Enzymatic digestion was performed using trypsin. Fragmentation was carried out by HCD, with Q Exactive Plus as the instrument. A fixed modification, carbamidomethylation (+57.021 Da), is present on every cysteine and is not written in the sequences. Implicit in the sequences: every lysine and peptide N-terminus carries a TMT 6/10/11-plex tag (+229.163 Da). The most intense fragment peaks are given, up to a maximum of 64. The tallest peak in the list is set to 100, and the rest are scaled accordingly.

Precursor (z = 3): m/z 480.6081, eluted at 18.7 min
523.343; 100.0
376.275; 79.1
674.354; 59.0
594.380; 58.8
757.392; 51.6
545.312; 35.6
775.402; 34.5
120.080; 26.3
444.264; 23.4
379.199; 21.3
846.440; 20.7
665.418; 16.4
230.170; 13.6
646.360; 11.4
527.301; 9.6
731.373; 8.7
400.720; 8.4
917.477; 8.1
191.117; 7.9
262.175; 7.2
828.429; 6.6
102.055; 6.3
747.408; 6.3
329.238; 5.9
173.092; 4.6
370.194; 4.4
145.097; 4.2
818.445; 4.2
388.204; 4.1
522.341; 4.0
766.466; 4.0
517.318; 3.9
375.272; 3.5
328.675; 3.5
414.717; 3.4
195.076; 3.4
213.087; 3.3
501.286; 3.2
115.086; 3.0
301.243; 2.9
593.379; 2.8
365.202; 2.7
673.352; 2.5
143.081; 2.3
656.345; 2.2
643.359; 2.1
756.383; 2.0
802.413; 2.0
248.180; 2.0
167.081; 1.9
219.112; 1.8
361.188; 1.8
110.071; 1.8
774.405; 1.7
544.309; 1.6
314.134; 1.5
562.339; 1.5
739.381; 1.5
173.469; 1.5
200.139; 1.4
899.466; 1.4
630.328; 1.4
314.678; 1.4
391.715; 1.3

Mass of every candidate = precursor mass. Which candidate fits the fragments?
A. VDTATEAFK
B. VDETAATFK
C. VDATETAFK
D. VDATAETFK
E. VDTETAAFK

Choice E, VDTETAAFK. b and y ions matched to peaks: 9 for A, 8 for B, 8 for C, 6 for D and 13 for E.

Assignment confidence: 0.99
Interpreted peaks: 376.275 = y1, 523.343 = y2, 262.175 = y2++, 594.380 = y3, 665.418 = y4, 766.466 = y5, 329.238 = b1, 444.264 = b2, 545.312 = b3, 674.354 = b4, 775.402 = b5, 846.440 = b6, 917.477 = b7, 527.301 = b3-H2O, 656.345 = b4-H2O, 757.392 = b5-H2O, 828.429 = b6-H2O, 899.466 = b7-H2O, 301.243 = a1, 517.318 = a3, 646.360 = a4, 747.408 = a5, 818.445 = a6, 115.086 = int AA-CO, 143.081 = int AA, 145.097 = int TA-CO, 173.092 = int TA, 191.117 = int AF-CO, 219.112 = int AF, 102.055 = Imm-E, 120.080 = Imm-F, 230.170 = whole tag